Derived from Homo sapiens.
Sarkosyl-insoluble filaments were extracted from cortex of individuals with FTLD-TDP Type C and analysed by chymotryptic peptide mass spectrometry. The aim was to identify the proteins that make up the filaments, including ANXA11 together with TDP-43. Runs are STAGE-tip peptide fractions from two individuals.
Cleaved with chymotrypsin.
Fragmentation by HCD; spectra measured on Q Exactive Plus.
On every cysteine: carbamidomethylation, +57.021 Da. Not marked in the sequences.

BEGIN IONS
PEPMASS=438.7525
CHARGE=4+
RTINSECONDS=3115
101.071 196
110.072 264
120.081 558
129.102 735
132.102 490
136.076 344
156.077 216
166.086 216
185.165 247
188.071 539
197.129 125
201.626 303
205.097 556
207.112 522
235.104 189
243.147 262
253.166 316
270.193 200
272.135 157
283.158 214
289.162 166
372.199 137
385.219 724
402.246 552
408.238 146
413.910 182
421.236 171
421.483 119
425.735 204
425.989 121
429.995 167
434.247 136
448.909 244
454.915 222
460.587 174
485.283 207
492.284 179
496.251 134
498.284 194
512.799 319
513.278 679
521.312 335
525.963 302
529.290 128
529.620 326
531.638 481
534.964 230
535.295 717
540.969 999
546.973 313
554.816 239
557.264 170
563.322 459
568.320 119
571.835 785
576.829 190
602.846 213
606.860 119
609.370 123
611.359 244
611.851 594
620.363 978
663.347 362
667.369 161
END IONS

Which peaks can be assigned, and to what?
101.071 -> immonium Q | 132.102 -> y1 | 253.166 -> b2-NH3 | 270.193 -> b2 | 272.135 -> internal RD | 385.219 -> b3 | 413.910 -> y10(3+) | 434.247 -> parent-H2O(4+) | 460.587 -> b11(3+) | 485.283 -> a4 | 496.251 -> b4-NH3 | 498.284 -> b12(3+) | 512.799 -> y8-NH3(2+) | 513.278 -> b4 | 521.312 -> y8(2+) | 540.969 -> b13(3+) | 546.973 -> y13(3+) | 563.322 -> y9-NH3(2+) | 571.835 -> y9(2+) | 611.359 -> y10-H2O(2+) | 611.851 -> y10-NH3(2+) | 620.363 -> y10(2+)

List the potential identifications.
IRDQPTERQVRIQL
Estimated confidence: confident
Other contenders: nothing close